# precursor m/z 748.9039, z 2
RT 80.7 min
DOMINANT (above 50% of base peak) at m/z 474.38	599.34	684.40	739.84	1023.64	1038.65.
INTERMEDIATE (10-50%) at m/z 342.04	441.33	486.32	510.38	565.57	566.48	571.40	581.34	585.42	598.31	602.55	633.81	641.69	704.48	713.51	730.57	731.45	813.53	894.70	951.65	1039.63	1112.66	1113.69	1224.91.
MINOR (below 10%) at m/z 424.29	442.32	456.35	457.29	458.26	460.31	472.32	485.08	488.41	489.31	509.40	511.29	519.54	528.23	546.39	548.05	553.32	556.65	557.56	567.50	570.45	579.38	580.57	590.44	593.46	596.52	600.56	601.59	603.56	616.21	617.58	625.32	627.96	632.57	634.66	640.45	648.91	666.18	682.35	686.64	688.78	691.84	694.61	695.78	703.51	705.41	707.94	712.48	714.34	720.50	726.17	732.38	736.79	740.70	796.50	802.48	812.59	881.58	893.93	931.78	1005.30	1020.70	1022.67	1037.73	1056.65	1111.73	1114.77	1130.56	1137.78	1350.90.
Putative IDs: {"[Carbamidomethyl]-SGASVSGPIPLPTEK": 0.55}
Measured neutral mass: 1495.793 Da
Ions assigned:
* 441.33 = b5-H2O
* 456.35 = y4-H2O
* 474.38 = y4
* 528.23 = b6-H2O
* 546.39 = b6
* 570.45 = y5-NH3
* 585.42 = b7-H2O
* 682.35 = b8-H2O
* 684.40 = y6
* 739.84 = prec-H2O^2
* 813.53 = b9
* 894.70 = y8
* 951.65 = y9
* 1020.70 = y10-H2O
* 1023.64 = b11
* 1038.65 = y10
* 1039.63 = y10 13C
* 1137.78 = y11
* 1224.91 = y12
* 1350.90 = b14

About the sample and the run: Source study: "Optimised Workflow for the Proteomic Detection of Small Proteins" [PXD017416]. The sample originates from Bacillus subtilis subsp. subtilis str. 168. It compares small protein enrichment on small-pore solid phase material, alternative proteases to trypsin (Lys-C, Arg-C, chymotrypsin) and a proteogenomic search database, and applies the protocol to cells grown under 14 conditions. Experimental condition: strain: 168 trp+; material: cells; extract: trypsin digest; method: LTQ Orbitrap Elite, CID. Proteins were subjected to digestion with trypsin. Fragmentation mode: CID. Fragment masses are of low resolution, good to about 0.5 m/z.